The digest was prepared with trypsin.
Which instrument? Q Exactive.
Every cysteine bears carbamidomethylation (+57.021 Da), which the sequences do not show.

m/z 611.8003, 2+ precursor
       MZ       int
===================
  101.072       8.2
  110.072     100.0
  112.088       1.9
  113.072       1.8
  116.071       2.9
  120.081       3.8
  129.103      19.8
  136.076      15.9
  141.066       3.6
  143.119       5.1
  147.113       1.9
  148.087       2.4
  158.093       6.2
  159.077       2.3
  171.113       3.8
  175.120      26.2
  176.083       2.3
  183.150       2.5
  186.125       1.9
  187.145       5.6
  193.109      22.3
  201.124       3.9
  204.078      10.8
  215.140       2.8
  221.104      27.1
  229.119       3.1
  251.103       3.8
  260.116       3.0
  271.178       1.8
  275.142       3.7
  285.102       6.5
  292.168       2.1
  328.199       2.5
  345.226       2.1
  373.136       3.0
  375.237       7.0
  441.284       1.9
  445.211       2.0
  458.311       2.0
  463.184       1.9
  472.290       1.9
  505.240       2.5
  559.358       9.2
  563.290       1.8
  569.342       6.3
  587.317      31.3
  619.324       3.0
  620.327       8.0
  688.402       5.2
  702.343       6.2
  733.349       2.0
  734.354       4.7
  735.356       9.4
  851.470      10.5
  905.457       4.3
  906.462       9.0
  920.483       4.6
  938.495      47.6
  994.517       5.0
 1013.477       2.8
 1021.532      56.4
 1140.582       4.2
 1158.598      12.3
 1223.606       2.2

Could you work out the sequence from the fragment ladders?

Precursor m/z 611.8003, charge 2+, neutral mass 1221.586 Da.

The y-ion series, read from the C-terminus, with a start of 19.018 (water plus a proton):
y1 175.120: +156.102 = R
y3 345.226: +170.106 = a mass that would fit A + V, or G + L/I
y4 458.311: +113.085 = L/I
y5 559.358: +101.047 = T
y6 688.402: +129.044 = E
y7 851.470: +163.068 = Y
y8 938.495: +87.025 = S
Difference between MH+ and the last y ion: 284.10 = a mass that would fit H + M(+15.99)

Result: [284.10]SYETL[170.106]R, incomplete where a mass is shown. Any L could be I.

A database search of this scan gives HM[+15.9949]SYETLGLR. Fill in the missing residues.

The gap of 284.10 is HM[+15.9949], calculated 284.094.
The gap of 170.106 is GL, calculated 170.106.
Peptide mass: 1221.581 Da (calculated).

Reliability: 99%
Identified fragments:
y1	175.12
y3	345.23
y4	458.31
y5	559.36
y6	688.40
y7	851.47
y8	938.50
b2	285.10
y1-17	158.09
y2-17	271.18
y3-17	328.20
y4-17	441.28
y8-18	920.48
y9-64	1021.53
b2-64	221.10
internal LG-28	143.12
internal LG	171.11
internal TL-28	187.15
internal TL	215.14
internal SY	251.10
H immonium	110.07
R-17 immonium	112.09
Y immonium	136.08